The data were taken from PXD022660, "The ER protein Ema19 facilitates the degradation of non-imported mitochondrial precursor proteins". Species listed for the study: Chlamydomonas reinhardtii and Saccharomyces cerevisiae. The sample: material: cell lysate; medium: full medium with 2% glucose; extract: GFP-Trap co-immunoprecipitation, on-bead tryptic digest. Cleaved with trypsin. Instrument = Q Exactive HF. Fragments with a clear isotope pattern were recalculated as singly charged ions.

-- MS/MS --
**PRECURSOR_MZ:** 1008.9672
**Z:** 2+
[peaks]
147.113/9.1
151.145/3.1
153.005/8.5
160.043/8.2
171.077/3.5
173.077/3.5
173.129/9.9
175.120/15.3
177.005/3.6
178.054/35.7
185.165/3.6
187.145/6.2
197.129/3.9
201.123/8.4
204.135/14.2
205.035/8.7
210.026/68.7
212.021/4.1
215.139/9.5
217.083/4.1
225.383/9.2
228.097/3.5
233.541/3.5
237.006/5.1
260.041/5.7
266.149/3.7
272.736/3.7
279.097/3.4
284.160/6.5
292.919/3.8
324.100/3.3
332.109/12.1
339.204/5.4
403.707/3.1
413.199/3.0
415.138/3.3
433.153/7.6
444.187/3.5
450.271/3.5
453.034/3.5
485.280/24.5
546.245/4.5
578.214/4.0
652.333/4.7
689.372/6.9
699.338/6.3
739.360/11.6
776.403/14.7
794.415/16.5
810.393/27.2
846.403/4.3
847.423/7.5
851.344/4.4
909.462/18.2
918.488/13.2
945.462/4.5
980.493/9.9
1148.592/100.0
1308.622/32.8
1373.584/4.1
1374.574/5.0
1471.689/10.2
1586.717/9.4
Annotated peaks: y1 +K = 147.113, y2 +G = 204.135, y4 +FV = 450.271, y6 +SD = 652.333, y7 +S = 739.360, y8 +A = 810.393, y9 +V = 909.462, y10 +A = 980.493, y12 +PA = 1148.592, y13 +C[Carbamidomethyl] = 1308.622, y14 +Y = 1471.689, y15 +D = 1586.717, b2 +IT = 215.139, b5 +SED = 546.245, b2-H2O = 197.129, b3-H2O = 284.160, b4-H2O = 413.199, a2 = 187.145, internal-SE = 217.083, internal-DY = 279.097, internal-YC[Carbamidomethyl] = 324.100, internal-SED = 332.109, internal-PAAV = 339.204, internal-TSED = 433.153
Putative IDs:
#1 ITSEDYC[Carbamidomethyl]PAAVASSDFVGK, probability 99%
Mods: carbamidomethylation on C7
Precursor error: +2.6 ppm
Matched intensity: 48%
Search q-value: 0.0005
Measured neutral mass: 2015.920 Da
Order taken from the database: I1-T2, S3-E4, P8-A9, S14-D15, F16-V17